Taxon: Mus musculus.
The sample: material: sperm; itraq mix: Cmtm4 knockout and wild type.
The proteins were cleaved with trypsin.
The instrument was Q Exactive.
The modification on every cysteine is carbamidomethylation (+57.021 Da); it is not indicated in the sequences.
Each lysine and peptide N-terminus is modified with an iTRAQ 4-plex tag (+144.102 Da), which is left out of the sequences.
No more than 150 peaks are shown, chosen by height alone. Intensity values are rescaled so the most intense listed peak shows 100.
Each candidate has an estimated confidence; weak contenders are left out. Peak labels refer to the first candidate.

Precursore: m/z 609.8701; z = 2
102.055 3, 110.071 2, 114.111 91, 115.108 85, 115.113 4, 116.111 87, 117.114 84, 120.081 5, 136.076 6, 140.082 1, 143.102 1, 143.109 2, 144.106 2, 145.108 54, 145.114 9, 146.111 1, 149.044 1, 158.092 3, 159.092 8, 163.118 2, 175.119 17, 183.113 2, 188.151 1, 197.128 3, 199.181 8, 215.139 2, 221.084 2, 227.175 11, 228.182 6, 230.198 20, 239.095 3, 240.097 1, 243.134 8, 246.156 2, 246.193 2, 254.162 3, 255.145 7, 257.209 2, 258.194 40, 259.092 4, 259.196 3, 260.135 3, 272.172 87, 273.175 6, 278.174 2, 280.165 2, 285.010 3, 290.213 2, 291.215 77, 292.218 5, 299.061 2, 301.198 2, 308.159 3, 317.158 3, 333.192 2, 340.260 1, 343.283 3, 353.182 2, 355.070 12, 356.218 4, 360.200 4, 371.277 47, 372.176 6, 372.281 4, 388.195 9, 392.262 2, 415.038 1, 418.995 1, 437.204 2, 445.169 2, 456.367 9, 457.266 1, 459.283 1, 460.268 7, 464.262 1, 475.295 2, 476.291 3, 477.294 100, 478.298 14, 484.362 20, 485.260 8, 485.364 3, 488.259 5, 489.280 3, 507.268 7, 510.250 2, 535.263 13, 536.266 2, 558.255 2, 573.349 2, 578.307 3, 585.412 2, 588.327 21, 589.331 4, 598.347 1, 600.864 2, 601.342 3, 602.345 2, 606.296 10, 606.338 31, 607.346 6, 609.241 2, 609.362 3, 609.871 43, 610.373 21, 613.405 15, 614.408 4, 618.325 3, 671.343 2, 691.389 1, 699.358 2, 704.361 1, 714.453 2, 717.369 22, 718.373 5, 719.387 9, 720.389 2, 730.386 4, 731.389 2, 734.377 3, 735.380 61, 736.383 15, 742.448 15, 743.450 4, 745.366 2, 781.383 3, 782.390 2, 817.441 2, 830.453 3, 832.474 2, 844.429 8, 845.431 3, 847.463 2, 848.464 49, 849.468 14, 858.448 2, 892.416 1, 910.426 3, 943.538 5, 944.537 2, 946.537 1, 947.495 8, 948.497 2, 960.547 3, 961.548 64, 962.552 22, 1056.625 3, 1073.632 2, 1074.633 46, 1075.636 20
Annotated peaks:
* 291.215 = y(1)
* 477.294 = y(2)
* 606.338 = y(3)
* 735.380 = y(4)
* 848.464 = y(5)
* 961.548 = y(6)
* 258.194 = b(1)
* 371.277 = b(2)
* 484.362 = b(3)
* 613.405 = b(4)
* 742.448 = b(5)
* 459.283 = y(2)-H2O
* 460.268 = y(2)-NH3
* 588.327 = y(3)-H2O
* 717.369 = y(4)-H2O
* 830.453 = y(5)-H2O
* 943.538 = y(6)-H2O
* 230.198 = a(1)
* 343.283 = a(2)
* 456.367 = a(3)
* 585.412 = a(4)
* 714.453 = a(5)
* 600.864 = prec-H2O²⁺
* 609.871 = prec²⁺
* 199.181 = int(LI-CO)
* 215.139 = int(IE-CO)
* 227.175 = int(LI)
* 243.134 = int(IE)
* 259.092 = int(EE)
* 356.218 = int(LIE)
* 372.176 = int(IEE)
* 445.169 = int(EEW)
* 485.260 = int(LIEE)
* 558.255 = int(IEEW)
* 102.055 = imm E
* 159.092 = imm W
* 145.108 = cleaved tag
* 114.111 = reporter ion
* 115.108 = reporter ion
* 115.113 = reporter ion
* 116.111 = reporter ion
* 117.114 = reporter ion
* 146.111 = cleaved tag isotope
* 259.196 = b(1) isotope
* 292.218 = y(1) isotope
* 372.281 = b(2) isotope
* 478.298 = y(2) isotope
* 485.364 = b(3) isotope
* 589.331 = y(3)-H2O isotope
* 607.346 = y(3) isotope
* 610.373 = prec²⁺ isotope
* 614.408 = b(4) isotope
* 718.373 = y(4)-H2O isotope
* 736.383 = y(4) isotope
* 743.450 = b(5) isotope
* 849.468 = y(5) isotope
* 944.537 = y(6)-H2O isotope
* 962.552 = y(6) isotope
Proposed sequence: ILIEEWK
ID confidence: confident
Modifications: only the fixed ones
Mass error: -0.6 ppm
Bond coverage: 6 of 6
Taxon: Mus musculus